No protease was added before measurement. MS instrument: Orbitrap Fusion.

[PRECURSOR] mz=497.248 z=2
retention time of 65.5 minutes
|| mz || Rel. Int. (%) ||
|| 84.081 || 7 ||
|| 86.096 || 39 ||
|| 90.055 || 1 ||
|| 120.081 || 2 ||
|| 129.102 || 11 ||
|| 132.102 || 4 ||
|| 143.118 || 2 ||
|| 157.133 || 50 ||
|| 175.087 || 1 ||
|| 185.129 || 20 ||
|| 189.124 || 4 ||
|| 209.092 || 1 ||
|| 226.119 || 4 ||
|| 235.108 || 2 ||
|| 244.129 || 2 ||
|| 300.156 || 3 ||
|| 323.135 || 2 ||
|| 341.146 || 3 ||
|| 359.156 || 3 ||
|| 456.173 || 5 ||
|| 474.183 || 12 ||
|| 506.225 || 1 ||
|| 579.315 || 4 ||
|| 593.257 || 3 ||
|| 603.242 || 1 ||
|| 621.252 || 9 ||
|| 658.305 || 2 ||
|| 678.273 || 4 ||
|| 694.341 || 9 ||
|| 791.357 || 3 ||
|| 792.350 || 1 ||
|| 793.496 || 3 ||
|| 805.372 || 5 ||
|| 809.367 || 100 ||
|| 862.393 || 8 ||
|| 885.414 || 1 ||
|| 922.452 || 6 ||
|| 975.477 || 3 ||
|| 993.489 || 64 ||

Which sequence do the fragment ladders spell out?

Precursor (2+) at m/z 497.248: neutral mass 992.481 Da.

y series read C-terminus first; origin at water plus a proton (19.018):
y1 132.102: +113.084 = L/I
y2 189.124: +57.022 = G
y(n) 579.315: +390.191 = a stretch of undetermined residues
y(n) 694.341: +115.026 = D
y(n) 809.367: +115.026 = D
y(n) 922.452: +113.085 = L/I
The whole peptide (MH+) lies 71.04 above the last y ion, matching A

b series | from N-terminus | start H+ (1.007):
b2 185.129: +184.122 = a gap that fits A + L/I (order open)
b3 300.156: +115.027 = D
b(n) 658.305: +358.149 = a stretch of undetermined residues
b(n) 805.372: +147.067 = F
b(n) 862.393: +57.021 = G
Spacing between the final b ion and MH+ minus water: 113.09 = L/I

Between the cleavages of b 658.305 and y 579.315, by the precursor mass: 243.12 = a gap that fits D + K, or R + S (order open)

Combined: ALDD<243.12>FGL. These steps give only the mass of each gap. Mass does not tell L from I, so L stands for either.

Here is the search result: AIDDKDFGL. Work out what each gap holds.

Gap 243.12 -> KD (243.122)
Calculated mass 992.481 Da; observed 992.481 Da.

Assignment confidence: 99%
Identified fragments: [(84.081, "imm. K-NH3"), (86.096, "imm. L/I"), (120.081, "imm. F"), (132.102, "y1+"), (157.133, "a2+"), (185.129, "b2+"), (189.124, "y2+"), (244.129, "internal DK"), (300.156, "b3+"), (359.156, "internal DDK"), (474.183, "internal DDKD"), (506.225, "internal DKDF"), (579.315, "y5+"), (658.305, "b6+"), (694.341, "y6+"), (791.357, "y7-H2O+"), (805.372, "b7+"), (809.367, "y7+"), (862.393, "b8+"), (922.452, "y8+"), (993.489, "prec+")]